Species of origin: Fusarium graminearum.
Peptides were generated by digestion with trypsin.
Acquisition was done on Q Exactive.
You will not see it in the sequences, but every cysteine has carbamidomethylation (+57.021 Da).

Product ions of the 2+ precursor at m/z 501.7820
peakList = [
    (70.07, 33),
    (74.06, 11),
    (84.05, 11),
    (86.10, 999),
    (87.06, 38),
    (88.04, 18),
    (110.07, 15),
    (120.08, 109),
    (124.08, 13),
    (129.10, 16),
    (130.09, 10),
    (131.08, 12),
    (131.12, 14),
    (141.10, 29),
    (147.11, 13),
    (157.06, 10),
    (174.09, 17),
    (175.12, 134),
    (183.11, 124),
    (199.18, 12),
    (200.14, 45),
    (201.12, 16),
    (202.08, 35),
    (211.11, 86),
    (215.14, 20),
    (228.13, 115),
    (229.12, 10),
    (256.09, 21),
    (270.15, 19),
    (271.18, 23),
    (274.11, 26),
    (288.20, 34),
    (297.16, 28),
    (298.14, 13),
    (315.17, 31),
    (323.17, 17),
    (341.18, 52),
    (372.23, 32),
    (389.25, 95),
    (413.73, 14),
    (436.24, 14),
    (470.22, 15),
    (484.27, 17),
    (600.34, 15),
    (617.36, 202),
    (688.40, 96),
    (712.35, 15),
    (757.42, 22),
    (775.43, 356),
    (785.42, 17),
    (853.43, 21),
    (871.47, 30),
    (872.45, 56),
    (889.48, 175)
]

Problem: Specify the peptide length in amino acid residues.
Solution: Peptide length = 9 residues.

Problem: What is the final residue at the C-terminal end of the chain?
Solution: Arginine, written R.

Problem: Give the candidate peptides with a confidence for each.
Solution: INSADITIR (prob. 0.99)

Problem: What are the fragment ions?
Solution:
y1 175.12
y2 288.20
y3 389.25
y5 617.36
y6 688.40
y7 775.43
y8 889.48
b2 228.13
b3 315.17
y2-NH3 271.18
y3-NH3 372.23
y5-NH3 600.34
y7-H2O 757.42
y8-H2O 871.47
y8-NH3 872.45
y8-H2O^2+ 436.24
b2-NH3 211.11
b3-H2O 297.16
b3-NH3 298.14
a2 200.14
int. NS-CO 174.09
int. DI-CO 201.12
int. NS 202.08
int. IT 215.14
int. DI 229.12
int. SAD-H2O 256.09
int. SAD 274.11
immonium T 74.06
immonium L/I 86.10
immonium N 87.06
immonium D 88.04

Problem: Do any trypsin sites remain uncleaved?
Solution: Missed sites: 0.

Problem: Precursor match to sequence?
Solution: Referenced to the computed m/z of 501.7826, the error is -1.1 ppm.

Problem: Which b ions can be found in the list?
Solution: b2 and b3.